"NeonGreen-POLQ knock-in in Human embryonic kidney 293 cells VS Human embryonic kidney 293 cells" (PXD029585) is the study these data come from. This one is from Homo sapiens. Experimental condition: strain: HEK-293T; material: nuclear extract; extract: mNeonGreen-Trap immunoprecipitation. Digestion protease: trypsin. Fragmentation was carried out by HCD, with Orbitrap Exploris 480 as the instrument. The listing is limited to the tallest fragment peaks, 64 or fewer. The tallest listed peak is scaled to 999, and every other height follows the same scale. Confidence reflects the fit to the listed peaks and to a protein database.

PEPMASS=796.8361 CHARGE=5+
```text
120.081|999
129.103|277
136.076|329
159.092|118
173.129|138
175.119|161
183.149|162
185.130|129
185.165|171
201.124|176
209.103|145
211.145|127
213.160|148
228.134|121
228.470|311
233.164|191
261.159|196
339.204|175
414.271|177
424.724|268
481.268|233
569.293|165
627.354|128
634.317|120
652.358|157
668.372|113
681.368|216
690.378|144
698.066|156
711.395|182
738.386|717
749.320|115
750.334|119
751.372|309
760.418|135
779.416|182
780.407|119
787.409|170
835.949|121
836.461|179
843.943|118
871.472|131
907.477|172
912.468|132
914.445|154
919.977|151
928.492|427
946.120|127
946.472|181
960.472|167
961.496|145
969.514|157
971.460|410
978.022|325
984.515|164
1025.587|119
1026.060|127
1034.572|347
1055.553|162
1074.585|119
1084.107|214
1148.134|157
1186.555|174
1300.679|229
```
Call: HAFEIIHLLTGENPLQVLVNAIINSGPREDSTRIGR
Probability: 0.90
Modified residues: none
Elemental formula: C175H287N53O53
Precursor error: +1.2 ppm
Matched intensity: 53%
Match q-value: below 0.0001
Matched peaks: 120.081 imm F | 175.119 y1 | 183.149 internal-PL-CO | 185.130 internal-AI | 185.165 internal-VL-CO | 209.103 b2 | 211.145 internal-PL | 213.160 internal-VL | 228.134 internal-QV | 339.204 internal-PLQ | 424.724 b7++ | 481.268 b8++ | 652.358 y18+++ | 681.368 b12++ | 711.395 b6 | 738.386 b13++ | 779.416 y14++ | 787.409 y7-NH3 | 835.949 y15++ | 871.472 y16++ | 907.477 b16++ | 919.977 y17-NH3++ | 928.492 y17++ | 969.514 y27+++ | 978.022 y18++ | 1026.060 y19-NH3++ | 1034.572 y19++ | 1084.107 y20++ | 1148.134 y21++